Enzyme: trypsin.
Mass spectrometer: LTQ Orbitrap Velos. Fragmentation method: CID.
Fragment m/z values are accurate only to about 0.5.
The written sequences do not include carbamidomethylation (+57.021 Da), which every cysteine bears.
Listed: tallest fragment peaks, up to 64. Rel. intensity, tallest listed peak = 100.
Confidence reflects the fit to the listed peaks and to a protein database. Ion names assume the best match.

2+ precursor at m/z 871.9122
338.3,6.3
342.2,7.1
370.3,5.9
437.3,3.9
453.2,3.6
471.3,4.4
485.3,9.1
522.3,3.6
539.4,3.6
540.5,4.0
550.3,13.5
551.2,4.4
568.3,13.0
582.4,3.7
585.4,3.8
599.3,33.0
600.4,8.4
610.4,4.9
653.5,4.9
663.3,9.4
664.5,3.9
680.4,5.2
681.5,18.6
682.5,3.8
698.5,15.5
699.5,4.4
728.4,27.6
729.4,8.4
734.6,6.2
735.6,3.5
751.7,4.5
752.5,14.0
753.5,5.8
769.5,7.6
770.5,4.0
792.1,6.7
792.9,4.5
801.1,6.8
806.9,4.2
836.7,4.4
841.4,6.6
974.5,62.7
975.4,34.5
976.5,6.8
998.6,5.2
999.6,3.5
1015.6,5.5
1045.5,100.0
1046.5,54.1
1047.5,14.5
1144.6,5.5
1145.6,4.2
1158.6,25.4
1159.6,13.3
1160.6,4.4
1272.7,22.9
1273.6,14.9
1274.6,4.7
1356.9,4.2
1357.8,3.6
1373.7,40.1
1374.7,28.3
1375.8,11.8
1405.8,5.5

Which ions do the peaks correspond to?
338.3 (y2 +YR), 485.3 (y3 +F), 599.3 (y4 +N), 728.4 (y5 +E), 974.5 (y7 +DM), 1045.5 (y8 +A), 1158.6 (y9 +L), 1272.7 (y10 +N), 1373.7 (y11 +T), 801.1 (y14^2 +GGI), 370.3 (b5), 471.3 (b6 +T), 585.4 (b7 +N), 698.5 (b8 +L), 769.5 (b9 +A), 1015.6 (b11 +DM), 1144.6 (b12 +E), 1405.8 (b14 +NF), 582.4 (y4-NH3), 841.4 (y6-H2O), 453.2 (b6-H2O), 568.3 (b7-NH3), 680.4 (b8-H2O), 681.5 (b8-NH3), 752.5 (b9-NH3), 998.6 (b11-NH3), 342.2 (a5), 600.4 (y4 iso1), 682.5 (b8-NH3 iso1), 699.5 (b8 iso1), 729.4 (y5 iso1), 753.5 (b9-NH3 iso1), 770.5 (b9 iso1), 975.4 (y7 iso1), 999.6 (b11-NH3 iso1), 1046.5 (y8 iso1), 1145.6 (b12 iso1), 1159.6 (y9 iso1), 1273.6 (y10 iso1), 1374.7 (y11 iso1)

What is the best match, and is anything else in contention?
{"AAGGITNLADMENFYR": "very high, 99%"}